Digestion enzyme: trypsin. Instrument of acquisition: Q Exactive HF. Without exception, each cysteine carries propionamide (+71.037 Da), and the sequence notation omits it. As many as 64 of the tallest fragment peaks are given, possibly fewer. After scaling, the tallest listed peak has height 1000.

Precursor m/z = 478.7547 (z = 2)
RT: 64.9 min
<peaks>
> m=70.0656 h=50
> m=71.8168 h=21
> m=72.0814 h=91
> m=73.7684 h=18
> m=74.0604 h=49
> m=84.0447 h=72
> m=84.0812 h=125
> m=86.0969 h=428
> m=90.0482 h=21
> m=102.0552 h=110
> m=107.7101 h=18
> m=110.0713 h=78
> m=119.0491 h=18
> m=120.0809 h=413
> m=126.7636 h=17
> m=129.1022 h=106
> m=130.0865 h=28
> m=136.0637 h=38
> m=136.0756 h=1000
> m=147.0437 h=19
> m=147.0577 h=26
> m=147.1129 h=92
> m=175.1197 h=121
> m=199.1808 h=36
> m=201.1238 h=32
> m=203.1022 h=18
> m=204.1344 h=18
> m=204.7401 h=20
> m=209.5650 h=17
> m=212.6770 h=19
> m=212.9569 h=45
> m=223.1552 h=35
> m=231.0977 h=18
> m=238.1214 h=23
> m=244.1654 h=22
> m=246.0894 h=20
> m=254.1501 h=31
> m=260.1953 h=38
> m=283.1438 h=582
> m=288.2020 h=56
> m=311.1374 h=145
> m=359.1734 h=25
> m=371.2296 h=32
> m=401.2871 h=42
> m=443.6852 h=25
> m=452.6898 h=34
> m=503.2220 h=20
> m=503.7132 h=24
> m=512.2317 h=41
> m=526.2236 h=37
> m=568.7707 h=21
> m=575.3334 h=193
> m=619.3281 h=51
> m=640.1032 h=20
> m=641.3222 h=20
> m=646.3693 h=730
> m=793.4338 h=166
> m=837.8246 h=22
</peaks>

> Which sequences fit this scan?
- YFACLLR (prob. 99%)

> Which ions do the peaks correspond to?
136.0756 -> Y immonium, 646.3693 -> y5, 283.1438 -> a2, 86.0969 -> L/I immonium, 120.0809 -> F immonium, 575.3334 -> y4, 793.4338 -> y6, 311.1374 -> b2, 175.1197 -> y1, 288.2020 -> y2, 401.2871 -> y3, 359.1734 -> int. ACL, 246.0894 -> int. AC